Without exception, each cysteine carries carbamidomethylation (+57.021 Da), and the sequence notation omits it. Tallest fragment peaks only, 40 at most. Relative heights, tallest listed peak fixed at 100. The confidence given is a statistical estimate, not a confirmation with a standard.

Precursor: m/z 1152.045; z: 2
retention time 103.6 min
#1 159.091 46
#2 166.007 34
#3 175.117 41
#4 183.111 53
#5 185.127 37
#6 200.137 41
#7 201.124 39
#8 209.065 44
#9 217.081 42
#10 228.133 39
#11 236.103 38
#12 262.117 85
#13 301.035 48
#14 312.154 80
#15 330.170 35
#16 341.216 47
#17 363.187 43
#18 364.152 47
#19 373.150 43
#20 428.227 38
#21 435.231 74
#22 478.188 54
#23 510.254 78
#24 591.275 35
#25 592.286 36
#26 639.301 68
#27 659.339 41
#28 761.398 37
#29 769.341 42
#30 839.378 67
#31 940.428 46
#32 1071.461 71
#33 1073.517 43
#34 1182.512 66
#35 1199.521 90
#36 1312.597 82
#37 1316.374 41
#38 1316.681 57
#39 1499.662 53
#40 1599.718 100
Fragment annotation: 363.187 y3 +SEK; 510.254 y4 +F; 639.301 y5 +E; 839.378 y7 +AE; 940.428 y8 +T; 1071.461 y9 +M; 1199.521 y10 +Q; 1312.597 y11 +L; 1599.718 y13 +TW; 201.124 b2 +LS; 330.170 b3 +E; 591.275 b5 +FN; 1182.512 y10-17; 183.111 b2-18; 312.154 b3-18; 200.137 internal NI-28; 217.081 internal SE; 228.133 internal NI; 262.117 internal FN; 364.152 internal SEF; 428.227 internal WLQ; 478.188 internal SEFN; 159.091 imm(W)
ID: LSEFNITWLQMTAEEFSEK
Assignment confidence: confident
Other possibilities: n/a
Modifications: none
Chemical formula: C104H155N23O34S
Monoisotopic mass: 2302.0828 Da
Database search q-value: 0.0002
Species: Nitrospira moscoviensis
Order not shown by the fragments: L1-S2, F4-N5, T7-W8, A13-E14, S17-K19

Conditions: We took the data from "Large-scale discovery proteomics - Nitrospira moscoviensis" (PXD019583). Biological source: Nitrospira moscoviensis. Deep discovery proteomics of the nitrite-oxidizing bacterium Nitrospira moscoviensis grown on nitrite in a membrane bioreactor, to confirm expression of a genome-scale metabolic model. A soluble/whole-cell protein digest was split into 8 high pH reversed-phase fractions, and a membrane protein fraction was digested with five protease schemes; each was injected in duplicate. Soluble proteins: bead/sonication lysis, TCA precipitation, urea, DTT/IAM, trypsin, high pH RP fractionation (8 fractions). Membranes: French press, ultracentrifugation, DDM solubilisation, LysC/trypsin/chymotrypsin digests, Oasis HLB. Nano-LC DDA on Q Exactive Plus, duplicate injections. Sample details: run type: fraction series; strain: M-1; genome: NZ_CP011801.1; material: cells; medium: NOB mineral salts medium with nitrite; setting: membrane bioreactor, steady state; extract: soluble protein fraction, high pH reversed-phase fractionated; fraction: high pH fraction 7. Protease for the digest: trypsin.